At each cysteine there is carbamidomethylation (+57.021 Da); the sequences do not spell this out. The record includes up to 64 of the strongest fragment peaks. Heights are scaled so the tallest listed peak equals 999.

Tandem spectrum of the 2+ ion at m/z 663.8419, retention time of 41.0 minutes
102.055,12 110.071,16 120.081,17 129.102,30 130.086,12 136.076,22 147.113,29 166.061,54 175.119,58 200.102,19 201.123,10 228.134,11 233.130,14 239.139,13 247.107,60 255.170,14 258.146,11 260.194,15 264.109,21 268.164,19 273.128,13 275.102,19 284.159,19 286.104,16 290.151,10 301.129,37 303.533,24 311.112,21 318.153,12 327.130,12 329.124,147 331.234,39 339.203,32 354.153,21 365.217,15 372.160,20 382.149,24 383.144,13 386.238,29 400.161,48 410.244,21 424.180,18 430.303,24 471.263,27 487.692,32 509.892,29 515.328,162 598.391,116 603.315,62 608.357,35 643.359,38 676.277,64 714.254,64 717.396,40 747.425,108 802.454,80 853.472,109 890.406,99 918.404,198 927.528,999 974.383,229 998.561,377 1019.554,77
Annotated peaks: y1 +R 175.119 | y5 515.328 | y7 +SD 717.396 | y9 +PL 927.528 | y10 +A 998.561 | b1 +[Formyl]-H 166.061 | b2 +Y 329.124 | b3 +A 400.161 | b2-H2O 311.112 | b3-H2O 382.149 | a2 301.129 | int. LS 201.123 | int. GGI 228.134 | imm. H 110.071 | imm. Y 136.076
What it could be:
#1 [Formyl]-HYAPLSDGGILR | fairly high
PTMs: formylation on the N-terminus | Molecular formula: C59H91N17O18 | Intensity explained: 50% | Cleavages seen: 6 of 11 | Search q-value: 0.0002 | Protein: Peptidase M20 dimerisation domain-containing protein (CHLRE_12g508500v5, A8IKB4) | Taxon: Chlamydomonas reinhardtii | Measured neutral mass: 1325.669 Da | Residues the ladder does not order: P4-L5, S6-D7, G8-L11

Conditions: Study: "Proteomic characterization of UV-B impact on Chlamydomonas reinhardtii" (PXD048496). The analysed material came from Chlamydomonas reinhardtii. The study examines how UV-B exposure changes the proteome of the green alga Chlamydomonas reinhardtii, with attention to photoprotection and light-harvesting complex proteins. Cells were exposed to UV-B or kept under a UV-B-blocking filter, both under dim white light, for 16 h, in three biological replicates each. The sample: material: cells, membrane-enriched pellet; treatment: control (UV-B blocked); time: 16 h; medium: High Salt Medium. Proteins were proteolysed with trypsin. For these measurements the instrument was Q Exactive HF.